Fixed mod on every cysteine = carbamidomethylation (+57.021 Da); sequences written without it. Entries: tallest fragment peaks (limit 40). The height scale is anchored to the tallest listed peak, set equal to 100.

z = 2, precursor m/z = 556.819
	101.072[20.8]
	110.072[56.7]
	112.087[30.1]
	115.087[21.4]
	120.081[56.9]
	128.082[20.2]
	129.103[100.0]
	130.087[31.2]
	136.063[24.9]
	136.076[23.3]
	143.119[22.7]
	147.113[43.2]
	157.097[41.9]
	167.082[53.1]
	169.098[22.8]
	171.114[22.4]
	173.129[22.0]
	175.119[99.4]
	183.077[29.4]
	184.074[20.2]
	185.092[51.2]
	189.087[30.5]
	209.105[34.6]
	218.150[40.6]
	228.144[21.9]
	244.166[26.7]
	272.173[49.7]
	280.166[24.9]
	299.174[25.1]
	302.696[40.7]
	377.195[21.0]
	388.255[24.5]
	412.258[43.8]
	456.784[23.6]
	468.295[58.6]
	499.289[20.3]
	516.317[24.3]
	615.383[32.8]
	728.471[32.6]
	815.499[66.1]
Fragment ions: -
Suggested sequence: not identified
Observed mass: 1111.623 Da

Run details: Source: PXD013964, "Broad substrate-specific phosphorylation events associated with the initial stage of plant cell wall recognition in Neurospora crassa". Biological source: Neurospora crassa. Experimental condition: strain: FGSC 2489; genotype: wild type; medium: Vogel's salts, pre-grown on 2% sucrose; treatment: D-xylose; dose: 2 mM; time: 2 minute; extract: IMAC phosphopeptide enrichment. The peptides were measured on Q Exactive.